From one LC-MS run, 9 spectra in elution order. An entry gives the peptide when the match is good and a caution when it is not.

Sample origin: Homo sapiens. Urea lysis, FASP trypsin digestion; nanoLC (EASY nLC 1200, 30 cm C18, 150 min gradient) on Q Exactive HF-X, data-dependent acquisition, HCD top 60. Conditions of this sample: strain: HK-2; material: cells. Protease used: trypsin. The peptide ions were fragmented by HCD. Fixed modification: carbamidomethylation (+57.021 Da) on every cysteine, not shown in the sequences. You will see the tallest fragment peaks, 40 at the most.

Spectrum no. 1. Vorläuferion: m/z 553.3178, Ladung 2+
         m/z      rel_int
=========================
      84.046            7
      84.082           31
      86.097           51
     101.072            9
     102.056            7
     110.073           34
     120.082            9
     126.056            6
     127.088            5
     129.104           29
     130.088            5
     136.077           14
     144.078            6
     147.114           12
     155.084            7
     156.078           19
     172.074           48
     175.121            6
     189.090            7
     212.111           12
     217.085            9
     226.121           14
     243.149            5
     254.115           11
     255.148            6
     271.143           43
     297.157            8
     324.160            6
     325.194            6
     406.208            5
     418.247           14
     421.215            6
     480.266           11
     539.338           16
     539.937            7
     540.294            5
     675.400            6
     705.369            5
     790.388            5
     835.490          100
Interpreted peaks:
| m/z | ion |
|---|---|
| 175.121 | y1 +R |
| 539.338 | y5 |
| 835.490 | y8 +PAQ |
| 418.247 | y8 2+ |
| 172.074 | b2 +NG |
| 271.143 | b3 +V |
| 255.148 | y2-NH3 |
| 254.115 | b3-NH3 |
| 144.078 | a2 |
| 243.149 | a3 |
| 127.088 | int GP-CO |
| 155.084 | int GP |
| 226.121 | int QP |
| 297.157 | int PAQ |
| 84.046 | imm(Q-NH3) |
| 86.097 | imm(L/I) |
| 101.072 | imm(Q) |
Peptide matches:
1. NGVPAQPLGPR (low, 60%)
Measured neutral mass: 1104.621 Da

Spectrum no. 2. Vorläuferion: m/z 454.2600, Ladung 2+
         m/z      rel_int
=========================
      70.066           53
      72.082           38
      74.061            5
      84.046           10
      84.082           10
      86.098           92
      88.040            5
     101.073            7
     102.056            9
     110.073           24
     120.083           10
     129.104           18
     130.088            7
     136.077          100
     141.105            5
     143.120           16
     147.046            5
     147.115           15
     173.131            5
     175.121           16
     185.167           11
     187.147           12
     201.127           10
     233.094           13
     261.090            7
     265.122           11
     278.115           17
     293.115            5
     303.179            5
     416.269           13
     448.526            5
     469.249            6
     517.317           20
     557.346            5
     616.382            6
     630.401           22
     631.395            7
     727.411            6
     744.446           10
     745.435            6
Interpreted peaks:
| m/z | ion |
|---|---|
| 175.121 | y1 +R |
| 303.179 | y2 +Q |
| 416.269 | y3 +L |
| 517.317 | y4 +T |
| 630.401 | y5 +L |
| 744.446 | y6 +N |
| 278.115 | b2 +YN |
| 727.411 | y6-NH3 |
| 261.090 | b2-NH3 |
| 74.061 | imm(T) |
| 84.046 | imm(Q-NH3) |
| 86.098 | imm(L/I) |
| 101.073 | imm(Q) |
| 136.077 | imm(Y) |
Peptide matches:
1. YNLTLQR (high, 99%)
Formula: C40H66N12O12; Intensity explained: 51%; Bond coverage: 6 of 6; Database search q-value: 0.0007; From protein: Splicing factor 3B subunit 3 (SF3B3, Q15393); Measured neutral mass: 906.505 Da; Order not shown by the fragments: none

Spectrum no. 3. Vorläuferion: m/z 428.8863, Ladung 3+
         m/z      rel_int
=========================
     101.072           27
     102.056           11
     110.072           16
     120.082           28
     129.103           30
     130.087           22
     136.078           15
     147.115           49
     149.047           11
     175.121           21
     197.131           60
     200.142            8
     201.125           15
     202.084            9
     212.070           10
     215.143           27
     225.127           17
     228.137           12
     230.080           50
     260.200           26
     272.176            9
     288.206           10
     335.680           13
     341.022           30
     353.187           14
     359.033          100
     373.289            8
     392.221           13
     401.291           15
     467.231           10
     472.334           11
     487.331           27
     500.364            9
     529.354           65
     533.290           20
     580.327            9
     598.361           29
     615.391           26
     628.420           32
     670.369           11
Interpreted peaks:
| m/z | ion |
|---|---|
| 175.121 | y1 +R |
| 272.176 | y2 +P |
| 533.290 | y4 +FN |
| 335.680 | y5 2+ +H |
| 392.221 | y6 2+ +L |
| 212.070 | b2-NH3 |
| 110.072 | imm(H) |
| 120.082 | imm(F) |
Peptide matches:
1. NNLCLHFNPR (fairly high, 85%)
Formula: C55H85N19O15S; Intensity explained: 14%; Bond coverage: 5 of 9; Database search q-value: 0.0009; From protein: Galectin-1 (LGALS1, P09382); Measured neutral mass: 1283.637 Da; Order not shown by the fragments: N1-C4, F7-N8

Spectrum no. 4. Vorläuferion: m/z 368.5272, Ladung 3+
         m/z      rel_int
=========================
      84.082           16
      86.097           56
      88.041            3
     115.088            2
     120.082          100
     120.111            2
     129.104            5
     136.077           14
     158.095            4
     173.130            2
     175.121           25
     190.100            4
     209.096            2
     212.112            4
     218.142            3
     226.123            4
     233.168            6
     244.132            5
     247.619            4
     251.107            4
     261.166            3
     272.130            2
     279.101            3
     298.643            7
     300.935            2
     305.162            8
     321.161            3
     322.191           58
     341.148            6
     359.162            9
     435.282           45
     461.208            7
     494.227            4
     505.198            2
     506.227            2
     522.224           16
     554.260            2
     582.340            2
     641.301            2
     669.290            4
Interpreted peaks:
| m/z | ion |
|---|---|
| 175.121 | y1 +R |
| 322.191 | y2 +F |
| 435.282 | y3 +L |
| 218.142 | y3 2+ |
| 582.340 | y4 +F |
| 244.132 | b2 +DK |
| 359.162 | b3 +D |
| 522.224 | b4 +Y |
| 669.290 | b5 +F |
| 158.095 | y1-NH3 |
| 305.162 | y2-NH3 |
| 226.123 | b2-H2O |
| 341.148 | b3-H2O |
| 505.198 | b4-NH3 |
| 88.041 | a1 |
| 494.227 | a4 |
| 641.301 | a5 |
| 251.107 | int DY-CO |
| 279.101 | int DY |
| 84.082 | imm(K-NH3) |
| 86.097 | imm(L/I) |
| 120.082 | imm(F) |
| 136.077 | imm(Y) |
Peptide matches:
1. DKDYFLFR (high, 99%)
Formula: C53H74N12O14; Intensity explained: 87%; Bond coverage: 6 of 7; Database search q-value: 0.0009; From protein: 10 kDa heat shock protein, mitochondrial (HSPE1, P61604); Measured neutral mass: 1102.560 Da; Order not shown by the fragments: D1-K2

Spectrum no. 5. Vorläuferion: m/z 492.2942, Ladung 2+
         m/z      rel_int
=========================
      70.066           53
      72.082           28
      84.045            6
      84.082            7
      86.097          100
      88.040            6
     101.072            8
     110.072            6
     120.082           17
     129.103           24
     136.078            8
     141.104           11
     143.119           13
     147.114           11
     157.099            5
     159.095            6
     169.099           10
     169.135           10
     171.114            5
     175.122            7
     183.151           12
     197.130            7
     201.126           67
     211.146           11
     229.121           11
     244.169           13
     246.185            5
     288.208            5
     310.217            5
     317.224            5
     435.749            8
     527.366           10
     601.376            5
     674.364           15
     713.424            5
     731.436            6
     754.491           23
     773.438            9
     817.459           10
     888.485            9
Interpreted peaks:
| m/z | ion |
|---|---|
| 175.122 | y1 +R |
| 674.364 | y5 |
| 773.438 | y6 +V |
| 435.749 | y7 2+ +P |
| 211.146 | b2 +LP |
| 310.217 | b3 +V |
| 183.151 | a2 |
| 143.119 | int VA-CO |
| 169.135 | int PV-CO |
| 171.114 | int VA |
| 197.130 | int PV |
| 70.066 | imm(P) |
| 72.082 | imm(V) |
| 84.045 | imm(E-H2O) |
| 86.097 | imm(L/I) |
| 159.095 | imm(W) |
Peptide matches:
1. LPVAWLER (low, 45%)
Measured neutral mass: 982.574 Da

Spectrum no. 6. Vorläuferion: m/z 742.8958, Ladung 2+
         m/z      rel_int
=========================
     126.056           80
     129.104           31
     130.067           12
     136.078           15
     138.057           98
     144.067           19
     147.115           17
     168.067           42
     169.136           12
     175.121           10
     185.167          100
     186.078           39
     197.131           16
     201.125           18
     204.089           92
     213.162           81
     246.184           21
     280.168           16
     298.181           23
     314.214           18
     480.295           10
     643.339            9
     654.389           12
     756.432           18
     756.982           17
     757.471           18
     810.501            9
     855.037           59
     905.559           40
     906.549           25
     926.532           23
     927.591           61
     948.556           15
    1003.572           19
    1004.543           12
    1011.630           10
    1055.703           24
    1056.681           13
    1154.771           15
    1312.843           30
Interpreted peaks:
| m/z | ion |
|---|---|
| 175.121 | y1 +R |
| 643.339 | y5 |
| 926.532 | y8 +GIL |
Peptide matches:
1. LGDSWGILFSHPR (low, 45%)
Measured neutral mass: 1483.777 Da

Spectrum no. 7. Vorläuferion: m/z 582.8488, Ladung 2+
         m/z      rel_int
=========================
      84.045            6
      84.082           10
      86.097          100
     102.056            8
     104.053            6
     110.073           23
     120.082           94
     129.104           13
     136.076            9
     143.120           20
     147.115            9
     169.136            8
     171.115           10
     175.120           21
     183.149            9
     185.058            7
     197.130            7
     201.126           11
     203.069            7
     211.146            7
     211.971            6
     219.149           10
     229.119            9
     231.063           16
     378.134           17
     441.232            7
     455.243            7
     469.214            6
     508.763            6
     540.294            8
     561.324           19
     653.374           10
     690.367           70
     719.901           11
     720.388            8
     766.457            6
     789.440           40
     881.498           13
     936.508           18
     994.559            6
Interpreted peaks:
| m/z | ion |
|---|---|
| 175.120 | y1 +R |
| 441.232 | y3 +HE |
| 540.294 | y4 +V |
| 653.374 | y5 +L |
| 766.457 | y6 +I |
| 881.498 | y7 +D |
| 994.559 | y8 +L |
| 171.115 | b2 +GI |
| 143.120 | a2 |
| 84.045 | imm(E-H2O) |
| 86.097 | imm(L/I) |
| 102.056 | imm(E) |
| 110.073 | imm(H) |
Peptide matches:
1. GILDILVHER (fairly high, 90%)
Formula: C52H89N15O15; Intensity explained: 35%; Bond coverage: 7 of 9; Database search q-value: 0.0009; From protein: Protein ELYS (AHCTF1, Q8WYP5); Measured neutral mass: 1163.683 Da; Order not shown by the fragments: G1-I2, H8-E9

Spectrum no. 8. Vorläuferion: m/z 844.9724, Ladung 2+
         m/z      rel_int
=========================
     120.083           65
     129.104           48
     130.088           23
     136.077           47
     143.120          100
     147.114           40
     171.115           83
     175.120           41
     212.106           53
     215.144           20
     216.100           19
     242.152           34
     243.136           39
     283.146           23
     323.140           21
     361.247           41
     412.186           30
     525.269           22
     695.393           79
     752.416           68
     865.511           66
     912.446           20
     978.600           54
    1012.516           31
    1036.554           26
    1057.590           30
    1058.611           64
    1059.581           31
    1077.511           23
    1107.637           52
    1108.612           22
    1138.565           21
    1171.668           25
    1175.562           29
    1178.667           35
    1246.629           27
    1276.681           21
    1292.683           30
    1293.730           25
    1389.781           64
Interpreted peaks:
| m/z | ion |
|---|---|
| 147.114 | y1 +K |
| 361.247 | y3 +TL |
| 752.416 | y6 +YEV |
| 865.511 | y7 +I |
| 978.600 | y8 +L |
| 1107.637 | y9 +E |
| 1178.667 | y10 +A |
| 1389.781 | y12 +PN |
| 695.393 | y12 2+ |
| 171.115 | b2 +GI |
| 129.104 | y1-H2O |
| 130.088 | y1-NH3 |
| 143.120 | a2 |
| 212.106 | int PN |
| 243.136 | int IE |
| 412.186 | int EPNA |
| 525.269 | int PNAEL |
| 136.077 | imm(Y) |
Peptide matches:
1. GIEPNAELIYEVTLK (high, 99%)
Formula: C77H125N17O25; Intensity explained: 59%; Bond coverage: 9 of 14; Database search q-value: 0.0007; From protein: Peptidyl-prolyl cis-trans isomerase FKBP5 (FKBP5, Q13451); Measured neutral mass: 1687.930 Da; Order not shown by the fragments: G1-I2, P4-N5, Y10-V12, T13-L14

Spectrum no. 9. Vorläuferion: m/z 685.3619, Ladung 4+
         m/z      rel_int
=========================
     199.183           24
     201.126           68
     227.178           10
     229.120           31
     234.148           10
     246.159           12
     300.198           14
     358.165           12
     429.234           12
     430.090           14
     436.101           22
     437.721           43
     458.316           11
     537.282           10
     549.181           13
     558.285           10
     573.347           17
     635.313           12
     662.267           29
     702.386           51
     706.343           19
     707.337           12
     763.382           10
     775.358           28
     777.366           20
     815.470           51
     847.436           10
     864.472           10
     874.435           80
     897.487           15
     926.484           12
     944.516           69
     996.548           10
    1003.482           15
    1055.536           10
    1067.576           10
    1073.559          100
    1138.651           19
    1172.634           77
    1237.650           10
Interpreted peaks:
| m/z | ion |
|---|---|
| 234.148 | y2 +SK |
| 635.313 | y6 |
| 706.343 | y7 +A |
| 777.366 | y8 +A |
| 874.435 | y9 +P |
| 437.721 | y9 2+ |
| 1237.650 | y12 +HLI |
| 227.178 | b2 +LI |
| 662.267 | b5 +CCD |
| 775.358 | b6 +I |
| 1003.482 | b8 +LD |
| 199.183 | a2 |
| 436.101 | int CCD |
| 537.282 | int LDK[Carbamyl]H |
| 549.181 | int ICCD |
Peptide matches:
1. LICCDILDVLDK[Carbamyl]HLIPAANTGESK (very low, 35%)
Measured neutral mass: 2737.418 Da